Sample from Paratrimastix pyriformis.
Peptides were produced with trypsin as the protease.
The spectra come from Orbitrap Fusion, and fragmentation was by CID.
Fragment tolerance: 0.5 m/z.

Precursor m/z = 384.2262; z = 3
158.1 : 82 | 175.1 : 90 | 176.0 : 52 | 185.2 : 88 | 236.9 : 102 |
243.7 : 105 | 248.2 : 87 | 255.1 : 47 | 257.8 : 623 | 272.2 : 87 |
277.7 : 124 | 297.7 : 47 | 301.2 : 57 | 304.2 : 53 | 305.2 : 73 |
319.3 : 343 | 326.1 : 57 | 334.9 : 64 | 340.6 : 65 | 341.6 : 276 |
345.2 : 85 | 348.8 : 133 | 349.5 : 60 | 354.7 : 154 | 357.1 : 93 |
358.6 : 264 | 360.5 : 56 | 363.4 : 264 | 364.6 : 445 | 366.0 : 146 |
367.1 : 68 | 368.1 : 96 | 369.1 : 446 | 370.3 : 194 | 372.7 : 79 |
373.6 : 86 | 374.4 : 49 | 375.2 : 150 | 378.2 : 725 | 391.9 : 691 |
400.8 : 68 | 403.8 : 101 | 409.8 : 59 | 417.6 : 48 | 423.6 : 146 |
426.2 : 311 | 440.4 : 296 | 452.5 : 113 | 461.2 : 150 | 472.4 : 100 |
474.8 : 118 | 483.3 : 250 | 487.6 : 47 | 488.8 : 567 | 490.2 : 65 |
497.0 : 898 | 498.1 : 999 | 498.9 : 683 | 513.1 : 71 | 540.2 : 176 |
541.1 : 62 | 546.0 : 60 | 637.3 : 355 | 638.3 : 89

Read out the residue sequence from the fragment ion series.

A neutral mass of 1149.657 Da follows from the precursor at m/z 384.2262 with charge 3+.

The y ions, taken from the C-terminus, build up from water plus a proton (19.018):
y1 175.1: +156.1 = R
y2 272.2: +97.1 = P
y3 369.1: +96.9 = P
y4 426.2: +57.1 = G
y5 483.3: +57.1 = G
y6 540.2: +56.9 = G
y7 637.3: +97.1 = P
MH+ exceeds the last y ion by 513.4, corresponding to a gap (could be F + H, or H + M(+15.99), or Q + R, after taking off the terminal +229.16, in either order)

What the steps support is [gap 513.4]PGGGPPR; they leave the rest open.

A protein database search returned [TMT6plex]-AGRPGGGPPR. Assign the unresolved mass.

[TMT6plex]-AGR weighs 513.323, for the gap of 513.4.
The whole peptide comes to 1149.657 Da, against 1149.657 measured.

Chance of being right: 99%
Explained peaks:
158.1 → y1-NH3
175.1 → y1
185.2 → y3++
255.1 → y2-NH3
257.8 → b3++
272.2 → y2
301.2 → b1
319.3 → y7++
334.9 → b5++
363.4 → b6++
369.1 → y3
378.2 → parent-H2O+++
391.9 → b7++
426.2 → y4
440.4 → b8++
483.3 → y5
488.8 → b9++
540.2 → y6
541.1 → y6 M+1
637.3 → y7
638.3 → y7 M+1